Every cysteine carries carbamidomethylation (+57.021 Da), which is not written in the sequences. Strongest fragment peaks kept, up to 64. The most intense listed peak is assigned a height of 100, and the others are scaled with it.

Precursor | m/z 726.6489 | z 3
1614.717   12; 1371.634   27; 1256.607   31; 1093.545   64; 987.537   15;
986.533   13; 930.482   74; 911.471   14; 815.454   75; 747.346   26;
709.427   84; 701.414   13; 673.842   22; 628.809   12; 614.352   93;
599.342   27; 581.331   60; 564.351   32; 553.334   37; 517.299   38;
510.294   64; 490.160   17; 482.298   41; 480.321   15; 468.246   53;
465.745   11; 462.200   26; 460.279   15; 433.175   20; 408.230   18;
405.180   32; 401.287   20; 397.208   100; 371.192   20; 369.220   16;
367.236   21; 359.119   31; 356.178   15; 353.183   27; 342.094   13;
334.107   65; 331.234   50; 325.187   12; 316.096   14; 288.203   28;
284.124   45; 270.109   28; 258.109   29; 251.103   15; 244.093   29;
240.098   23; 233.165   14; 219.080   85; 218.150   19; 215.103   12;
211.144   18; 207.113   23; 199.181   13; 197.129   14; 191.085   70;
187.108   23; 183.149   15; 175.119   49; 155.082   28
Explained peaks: [(175.12, "y1"), (288.20, "y2"), (401.29, "y3"), (564.35, "y4"), (701.41, "y5"), (815.45, "y7"), (408.23, "y7++"), (930.48, "y8"), (465.75, "y8++"), (1093.55, "y9"), (1256.61, "y10"), (628.81, "y10++"), (1371.63, "y11"), (1614.72, "y13"), (219.08, "b2"), (334.11, "b3"), (433.18, "b4"), (155.08, "b2-CH4SO"), (270.11, "b3-CH4SO"), (316.10, "b3-H2O"), (191.09, "a2"), (405.18, "a4"), (359.12, "int DQD"), (490.16, "int MDQD")]
Best match: M[+15.9949]ADVMDQDYYDGGHYIIR
Confidence in the match: 99%
Modified residues: oxidation on M1; Molecular formula: C94H136N24O32S2; Monoisotopic mass: 2176.9194 Da; Precursor mass error: +2.5 ppm; Share of listed intensity explained: 42%; Bond coverage: 14 of 17

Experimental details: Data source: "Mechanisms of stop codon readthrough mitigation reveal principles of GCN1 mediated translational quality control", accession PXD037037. Species listed for the study: Caenorhabditis elegans and Homo sapiens. Digestion: trypsin. Fragmentation by HCD; spectra measured on Q Exactive HF.